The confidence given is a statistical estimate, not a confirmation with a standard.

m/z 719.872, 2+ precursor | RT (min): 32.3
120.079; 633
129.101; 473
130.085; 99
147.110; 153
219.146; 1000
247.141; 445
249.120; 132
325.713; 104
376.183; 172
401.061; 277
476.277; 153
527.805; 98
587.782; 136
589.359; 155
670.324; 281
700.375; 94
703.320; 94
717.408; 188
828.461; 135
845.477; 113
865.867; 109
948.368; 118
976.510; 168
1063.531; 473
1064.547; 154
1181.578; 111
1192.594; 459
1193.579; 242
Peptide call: VFESMQQLSNKK
Match confidence: 99%
PTMs: none
Elemental formula: C62H103N17O20S
Monoisotopic mass: 1437.7286 Da
Intensity explained: 66%
Bonds covered: 9 of 11
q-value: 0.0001
Observed mass: 1437.729 Da
Residues whose order the peaks leave open: S9-K11
Labelled peaks: a2 219.146 | F immonium 120.079 | y1-H2O 129.101 | y10 1192.594 | b2 247.141 | y11 2+ 670.324 | y6 717.408 | b3 376.183 | y8 976.510 | y5 589.359 | y1 147.110 | y4 476.277 | y7 845.477 | y1-NH3 130.085

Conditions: Species of origin: Arabidopsis thaliana. The digestion used trypsin. Instrument: Orbitrap Exploris 480; fragmentation: HCD.